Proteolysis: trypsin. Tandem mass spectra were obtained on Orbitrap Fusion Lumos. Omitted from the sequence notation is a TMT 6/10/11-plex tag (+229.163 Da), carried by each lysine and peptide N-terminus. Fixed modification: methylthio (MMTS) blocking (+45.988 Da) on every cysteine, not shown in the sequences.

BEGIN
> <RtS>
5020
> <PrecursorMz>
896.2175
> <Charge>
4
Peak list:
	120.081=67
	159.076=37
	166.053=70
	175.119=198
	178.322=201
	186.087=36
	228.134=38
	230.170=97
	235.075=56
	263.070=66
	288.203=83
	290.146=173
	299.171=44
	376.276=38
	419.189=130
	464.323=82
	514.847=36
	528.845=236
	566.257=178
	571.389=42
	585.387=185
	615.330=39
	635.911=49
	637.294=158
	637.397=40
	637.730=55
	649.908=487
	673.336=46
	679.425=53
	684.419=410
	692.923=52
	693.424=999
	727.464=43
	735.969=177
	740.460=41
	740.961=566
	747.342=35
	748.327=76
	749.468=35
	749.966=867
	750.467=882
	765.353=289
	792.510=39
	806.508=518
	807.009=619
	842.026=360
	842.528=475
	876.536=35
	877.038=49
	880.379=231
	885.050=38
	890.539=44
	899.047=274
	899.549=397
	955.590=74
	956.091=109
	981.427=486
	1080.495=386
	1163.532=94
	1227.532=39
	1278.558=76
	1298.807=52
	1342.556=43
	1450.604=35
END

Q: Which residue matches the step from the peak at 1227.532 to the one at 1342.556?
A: Subtraction gives 115.024, which matches the residue mass of aspartate (D) (115.027).

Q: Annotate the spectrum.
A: 175.119: y1 +R, 290.146: y2 +D, 419.189: y3 +E, 566.257: y4 +F, 637.294: y5 +A, 765.353: y6 +Q, 880.379: y7 +D, 981.427: y8 +T, 1080.495: y9 +V, 1227.532: y10 +M[+15.9949], 1342.556: y11 +D, 464.323: b4^2+, 528.845: b5^2+ +E, 585.387: b6^2+ +L, 1298.807: b7 +E, 649.908: b7^2+, 693.424: b8^2+ +S, 749.966: b9^2+ +L, 806.508: b10^2+ +I, 842.026: b11^2+ +A, 899.047: b12^2+ +N, 955.590: b13^2+ +L, 747.342: y6-H2O, 748.327: y6-NH3, 1163.532: y10-CH4SO, 1278.558: y11-CH4SO, 1450.604: y13-CH4SO, 684.419: b8-H2O^2+, 740.961: b9-H2O^2+, 890.539: b12-NH3^2+, 159.076: internal GT, 186.087: internal AN, 228.134: internal NL, 235.075: internal DM[+15.9949]-CO, 263.070: internal DM[+15.9949], 299.171: internal IAN, 120.081: Imm-F, 230.170: intact tag, 750.467: b9^2+ isotope, 807.009: b10^2+ isotope, 842.528: b11^2+ isotope, 899.549: b12^2+ isotope, 956.091: b13^2+ isotope

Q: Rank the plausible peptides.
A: VKLQELESLIANLGTGDDM[+15.9949]VTDQAFEDR
Match probability: 99%

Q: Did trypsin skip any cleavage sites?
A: 1; cleavage was missed after K2.

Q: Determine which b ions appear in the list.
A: b4, b5, b6, b7, b8, b9, b10, b11, b12 and b13.

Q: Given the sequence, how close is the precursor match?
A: Calc. m/z 896.2157, error +2.0 ppm.

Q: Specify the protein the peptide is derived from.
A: Laminin subunit gamma-1 (Lamc1, P02468), residues 1045 to 1072.